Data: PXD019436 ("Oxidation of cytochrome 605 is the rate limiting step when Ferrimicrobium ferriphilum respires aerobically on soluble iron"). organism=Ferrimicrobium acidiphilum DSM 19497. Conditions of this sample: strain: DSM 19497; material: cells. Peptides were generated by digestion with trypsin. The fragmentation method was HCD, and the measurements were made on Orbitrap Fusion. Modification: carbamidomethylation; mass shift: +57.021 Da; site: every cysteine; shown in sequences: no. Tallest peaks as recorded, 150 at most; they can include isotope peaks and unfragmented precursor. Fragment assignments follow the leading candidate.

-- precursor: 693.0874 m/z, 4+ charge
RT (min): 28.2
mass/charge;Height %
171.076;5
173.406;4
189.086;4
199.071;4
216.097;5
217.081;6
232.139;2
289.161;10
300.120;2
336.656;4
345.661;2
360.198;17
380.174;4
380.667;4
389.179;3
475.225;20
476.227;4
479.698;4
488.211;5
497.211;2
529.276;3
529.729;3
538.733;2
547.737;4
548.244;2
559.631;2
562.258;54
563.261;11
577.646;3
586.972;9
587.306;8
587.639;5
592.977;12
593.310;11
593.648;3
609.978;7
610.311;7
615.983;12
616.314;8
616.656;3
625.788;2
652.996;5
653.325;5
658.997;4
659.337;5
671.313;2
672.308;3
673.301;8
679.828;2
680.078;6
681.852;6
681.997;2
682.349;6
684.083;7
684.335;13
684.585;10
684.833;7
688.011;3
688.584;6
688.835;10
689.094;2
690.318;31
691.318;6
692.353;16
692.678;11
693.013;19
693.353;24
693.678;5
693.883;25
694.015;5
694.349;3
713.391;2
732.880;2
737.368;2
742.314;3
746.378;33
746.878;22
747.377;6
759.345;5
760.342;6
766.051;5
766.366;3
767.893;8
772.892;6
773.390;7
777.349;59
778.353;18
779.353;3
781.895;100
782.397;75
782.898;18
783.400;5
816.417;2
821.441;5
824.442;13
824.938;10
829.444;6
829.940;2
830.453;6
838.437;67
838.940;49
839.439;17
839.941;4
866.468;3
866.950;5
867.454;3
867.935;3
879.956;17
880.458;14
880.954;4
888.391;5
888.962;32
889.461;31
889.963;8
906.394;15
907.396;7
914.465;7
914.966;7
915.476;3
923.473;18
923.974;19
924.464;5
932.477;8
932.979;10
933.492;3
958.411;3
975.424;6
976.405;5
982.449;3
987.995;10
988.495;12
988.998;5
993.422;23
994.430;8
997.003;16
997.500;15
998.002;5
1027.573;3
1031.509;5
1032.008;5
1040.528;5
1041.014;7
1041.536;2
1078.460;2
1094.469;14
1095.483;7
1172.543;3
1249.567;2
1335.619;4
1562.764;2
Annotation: b15++ (781.895); b15++ 13C (782.397); b16++ (838.437); y8+ (777.349); y6+ (562.258); b16++ 13C (838.940); b14++ (746.378); b17++ (888.962); y7+ (690.318); b17++ 13C (889.461); y10+ (993.422); b14++ 13C (746.878); y5+ (475.225); b18-H2O++ 13C (923.974); y8+ 13C (778.353); b15++ 13C2 (782.898); b18-H2O++ (923.473); y4+ (360.198); b16++ 13C2 (839.439); b17-H2O++ (879.956); b19++ (997.003); y9+ (906.394); b19++ 13C (997.500); y11+ (1094.469); b17-H2O++ 13C (880.458); b17+++ (592.977); b19-H2O++ 13C (988.495); y6+ 13C (563.261); b17+++ 13C (593.310); y3+ (289.161); b18++ 13C (932.979); b19-H2O++ (987.995); precursor-NH3++++ (688.835); y10+ 13C (994.430); y7-NH3+ (673.301); b17++ 13C2 (889.963); b18++ (932.477); y9+ 13C (907.396); b15-NH3++ (773.390); precursor-H2O++++ (688.584); y7+ 13C (691.318); b13++ 13C (682.349); y10-H2O+ (975.424); b14++ 13C2 (747.377); internal-TD (217.081); b15-H2O++ (772.892); b13++ (681.852); b20-H2O++ 13C (1032.008); b19-H2O++ 13C2 (988.998); b19++ 13C2 (998.002); internal-SQ (216.097); y8-H2O+ (759.345); y10-H2O++ (488.211); b15++ 13C3 (783.400); b20-H2O++ (1031.509); b7+ (821.441); internal-TS-H2O (171.076); b20++ (1040.528); y10-NH3+ (976.405); y9-H2O+ (888.391); y11++ (547.737); y8-NH3++ (380.667); b16++ 13C3 (839.941); internal-TS (189.086); internal-TD-H2O (199.071); b17-H2O++ 13C2 (880.954); y5+ 13C (476.227); y7-H2O++ (336.656); y8-H2O++ (380.174); y8+ 13C2 (779.353); y7-H2O+ (672.308); y8++ (389.179); b17+++ 13C2 (593.648); y11-H2O++ (538.733); b15+ (1562.764); y11++ 13C (548.244); y10++ (497.211); y7++ (345.661); y2+ (232.139); b14-H2O++ (737.368)
Possible peptides:
#1 KVYTLTDAGRGEAEALTSESQSDAGGR, probability 99%
Chemical formula: C113H185N35O46
Monoisotopic mass: 2768.3213 Da
Error: -0.3 ppm
Explained intensity: 73%
Bond coverage: 14 of 26
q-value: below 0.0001
From protein: Transcriptional regulator YqjI (yqjI, A0A0D8FT50)
Residues the ladder does not order: K1-D7, A8-A13, G26-R27